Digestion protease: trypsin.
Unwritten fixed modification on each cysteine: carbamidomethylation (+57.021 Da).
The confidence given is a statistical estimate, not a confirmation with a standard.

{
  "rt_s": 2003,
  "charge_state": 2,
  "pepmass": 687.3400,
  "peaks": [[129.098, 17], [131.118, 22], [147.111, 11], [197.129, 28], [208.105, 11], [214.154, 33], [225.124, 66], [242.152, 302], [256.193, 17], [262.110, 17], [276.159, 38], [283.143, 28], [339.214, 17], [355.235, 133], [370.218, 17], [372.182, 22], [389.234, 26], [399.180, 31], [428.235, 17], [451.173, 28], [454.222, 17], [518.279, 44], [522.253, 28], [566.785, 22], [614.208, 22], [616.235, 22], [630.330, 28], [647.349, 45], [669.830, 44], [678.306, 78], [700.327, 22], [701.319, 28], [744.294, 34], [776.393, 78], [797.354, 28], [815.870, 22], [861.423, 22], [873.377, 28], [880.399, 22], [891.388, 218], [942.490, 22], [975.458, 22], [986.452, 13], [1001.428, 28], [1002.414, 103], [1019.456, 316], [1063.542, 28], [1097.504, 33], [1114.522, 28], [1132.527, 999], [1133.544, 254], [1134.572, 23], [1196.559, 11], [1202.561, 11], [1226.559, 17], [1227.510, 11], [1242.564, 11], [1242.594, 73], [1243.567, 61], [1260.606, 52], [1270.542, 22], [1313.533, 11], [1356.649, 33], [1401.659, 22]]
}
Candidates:
1. IQLQDEEELEK	firm, 99%
Modified residues: none | Chemical formula: C58H96N14O24 | Theoretical neutral mass: 1372.6722 Da | Share of listed intensity explained: 65% | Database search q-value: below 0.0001 | Measured neutral mass: 1372.665 Da
Ion assignments:
147.111 y1+
214.154 a2+
225.124 b2-NH3+
242.152 b2+
276.159 y2+
355.235 b3+
389.234 y3+
518.279 y4+
873.377 y7-H2O+
891.388 y7+
1001.428 y8-H2O+
1002.414 y8-NH3+
1019.456 y8+
1114.522 y9-H2O+
1132.527 y9+
1242.594 y10-H2O+
1243.567 y10-NH3+
1260.606 y10+